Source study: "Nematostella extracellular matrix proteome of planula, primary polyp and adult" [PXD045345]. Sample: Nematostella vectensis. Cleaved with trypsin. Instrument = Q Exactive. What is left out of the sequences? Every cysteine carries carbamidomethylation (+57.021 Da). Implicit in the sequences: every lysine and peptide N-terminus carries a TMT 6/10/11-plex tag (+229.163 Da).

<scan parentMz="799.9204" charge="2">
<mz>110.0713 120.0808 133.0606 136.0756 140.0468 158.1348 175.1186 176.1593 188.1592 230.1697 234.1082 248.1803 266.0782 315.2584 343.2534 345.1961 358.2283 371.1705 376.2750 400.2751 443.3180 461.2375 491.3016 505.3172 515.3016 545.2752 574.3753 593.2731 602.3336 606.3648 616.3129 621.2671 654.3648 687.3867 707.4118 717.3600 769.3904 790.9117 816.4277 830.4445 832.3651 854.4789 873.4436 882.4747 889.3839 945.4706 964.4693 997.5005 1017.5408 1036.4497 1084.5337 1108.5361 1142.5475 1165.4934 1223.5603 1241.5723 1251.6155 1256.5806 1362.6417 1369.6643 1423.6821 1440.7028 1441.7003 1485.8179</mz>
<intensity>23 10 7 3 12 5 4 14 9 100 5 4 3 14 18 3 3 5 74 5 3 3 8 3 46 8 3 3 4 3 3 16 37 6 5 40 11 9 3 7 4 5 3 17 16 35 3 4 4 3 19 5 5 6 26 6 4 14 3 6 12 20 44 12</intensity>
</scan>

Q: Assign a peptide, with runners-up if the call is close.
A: LGDSDIDYDK
Reliability: 99%

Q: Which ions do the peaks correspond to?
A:
376.28: y1
491.30: y2
654.36: y3
769.39: y4
882.47: y5
997.50: y6
1084.53: y7
1256.58: y9
343.25: b1
400.28: b2
515.30: b3
602.33: b4
717.36: b5
830.44: b6
945.47: b7
1108.54: b8
1223.56: b9
315.26: a1
790.91: prec-H2O++
136.08: imm(Y)
230.17: whole tag